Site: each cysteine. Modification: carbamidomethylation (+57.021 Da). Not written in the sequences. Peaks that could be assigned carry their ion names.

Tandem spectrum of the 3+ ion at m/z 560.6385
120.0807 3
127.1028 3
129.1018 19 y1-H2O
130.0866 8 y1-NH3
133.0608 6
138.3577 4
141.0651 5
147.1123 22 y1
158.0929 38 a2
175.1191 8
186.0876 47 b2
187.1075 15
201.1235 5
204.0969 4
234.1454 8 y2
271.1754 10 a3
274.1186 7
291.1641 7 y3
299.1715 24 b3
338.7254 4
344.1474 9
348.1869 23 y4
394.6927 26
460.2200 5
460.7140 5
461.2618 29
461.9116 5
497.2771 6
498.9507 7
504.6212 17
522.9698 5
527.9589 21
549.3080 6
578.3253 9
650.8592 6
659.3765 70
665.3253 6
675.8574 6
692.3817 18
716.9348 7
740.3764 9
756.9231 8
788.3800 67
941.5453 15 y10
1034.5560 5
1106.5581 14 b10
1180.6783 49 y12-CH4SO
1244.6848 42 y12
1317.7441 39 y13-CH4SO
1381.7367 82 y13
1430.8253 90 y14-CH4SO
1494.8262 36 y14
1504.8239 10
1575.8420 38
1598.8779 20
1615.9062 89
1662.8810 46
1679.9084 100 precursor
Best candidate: NALHM[Oxidation]RPGVNIIGGSK, 99%
Modifications: oxidation on M5
Theoretical neutral mass: 1678.8937 Da
Precursor mass error: -0.0 ppm
Intensity explained: 52%
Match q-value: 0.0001
Neutral mass: 1678.894 Da

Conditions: The study's record names Spodoptera frugiperda and Trichoplusia ni. Conditions of this sample: strain: High Five; material: cells; extract: tryptic peptides, high pH reversed-phase prefractionated; method: MaxQuant Andromeda peak list, HCD FTMS. Cleavage enzyme: trypsin. Fragments with a clear isotope pattern were recalculated as singly charged ions.